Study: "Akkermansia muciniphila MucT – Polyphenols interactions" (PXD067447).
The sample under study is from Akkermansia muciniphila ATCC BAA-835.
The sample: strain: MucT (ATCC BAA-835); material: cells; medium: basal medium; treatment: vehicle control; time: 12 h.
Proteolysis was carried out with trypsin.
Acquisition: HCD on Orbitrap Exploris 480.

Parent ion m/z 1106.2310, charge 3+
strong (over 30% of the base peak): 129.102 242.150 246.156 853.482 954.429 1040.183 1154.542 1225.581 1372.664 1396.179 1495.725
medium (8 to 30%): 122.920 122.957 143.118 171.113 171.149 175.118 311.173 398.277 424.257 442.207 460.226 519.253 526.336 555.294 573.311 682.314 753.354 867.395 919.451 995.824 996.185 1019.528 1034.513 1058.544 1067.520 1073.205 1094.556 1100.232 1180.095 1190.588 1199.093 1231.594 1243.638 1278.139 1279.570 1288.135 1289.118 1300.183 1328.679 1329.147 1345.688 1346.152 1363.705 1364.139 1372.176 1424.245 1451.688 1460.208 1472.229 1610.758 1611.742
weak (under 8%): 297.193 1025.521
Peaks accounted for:
175.118  y(1) +R
1058.544  y(19)(2+)
1180.095  y(21)(2+) +NE
1231.594  y(22)(2+) +C
1288.135  y(23)(2+) +L
1396.179  y(25)(2+) +TD
1460.208  y(26)(2+) +Q
1495.725  y(27)(2+) +A
1040.183  y(28)(3+) +K
1073.205  y(29)(3+) +V
398.277  b(4)
526.336  b(5) +Q
1451.688  y(26)-NH3(2+)
1199.093  b(22)-NH3(2+)
171.149  a(2)
1100.232  prec-H2O(3+)
Peptide call: VVKAQTDLCNELMAQALKAQEEGRTEEVGR (0.90)
Theoretical neutral mass: 3315.6551 Da
Precursor mass error: +4.8 ppm
Matched intensity: 26%
Cleavages seen: 10 of 29
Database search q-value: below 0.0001
From protein: Protein translocase subunit SecA (secA, B2UPV6)
Species: Akkermansia muciniphila
Precursor neutral mass: 3315.671 Da
Order not shown by the fragments: T6-D7, N10-E11, L12-G29